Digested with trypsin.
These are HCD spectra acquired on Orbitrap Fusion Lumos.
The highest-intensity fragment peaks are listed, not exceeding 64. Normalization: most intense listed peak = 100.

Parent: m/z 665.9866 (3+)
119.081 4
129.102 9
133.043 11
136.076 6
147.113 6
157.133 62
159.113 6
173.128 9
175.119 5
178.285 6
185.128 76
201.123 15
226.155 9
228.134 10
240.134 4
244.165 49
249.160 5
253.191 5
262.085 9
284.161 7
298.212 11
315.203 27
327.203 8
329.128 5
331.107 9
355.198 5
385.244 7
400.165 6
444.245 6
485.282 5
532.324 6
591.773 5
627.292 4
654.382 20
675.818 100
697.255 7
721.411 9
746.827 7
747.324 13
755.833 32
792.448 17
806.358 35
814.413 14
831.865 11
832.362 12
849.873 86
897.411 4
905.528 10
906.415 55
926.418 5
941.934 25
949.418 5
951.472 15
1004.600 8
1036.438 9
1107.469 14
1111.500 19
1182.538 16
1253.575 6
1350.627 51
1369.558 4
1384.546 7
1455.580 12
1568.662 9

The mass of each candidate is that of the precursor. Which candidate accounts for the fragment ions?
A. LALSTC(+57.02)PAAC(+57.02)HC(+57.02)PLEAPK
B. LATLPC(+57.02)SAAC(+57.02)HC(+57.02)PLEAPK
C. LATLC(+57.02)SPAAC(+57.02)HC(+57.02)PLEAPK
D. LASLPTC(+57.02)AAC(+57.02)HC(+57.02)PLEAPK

The answer is A.

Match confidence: near certain, 99%
Peaks accounted for: y1 (147.11); y2 (244.17); y3 (315.20); y4 (444.25); y6 (654.38); y8 (951.47); y9 (1111.50); y11 (1253.58); y11++ (627.29); y12 (1350.63); y12++ (675.82); y13++ (755.83); y14++ (806.36); y15++ (849.87); y16++ (906.42); y17++ (941.93); b2 (185.13); b3 (298.21); b4 (385.24); b8 (814.41); b11 (1182.54); b11++ (591.77); y1-H2O (129.10); y2-H2O (226.16); y13-H2O++ (746.83); y13-NH3++ (747.32); y16-H2O++ (897.41); a2 (157.13); internal LS-CO (173.13); internal LS (201.12); internal PAA (240.13); internal TC(+57.02) (262.09); internal C(+57.02)PA (329.13); internal C(+57.02)PAA (400.17); internal PAAC(+57.02)HC(+57.02) (697.26); immonium C(cam) (133.04)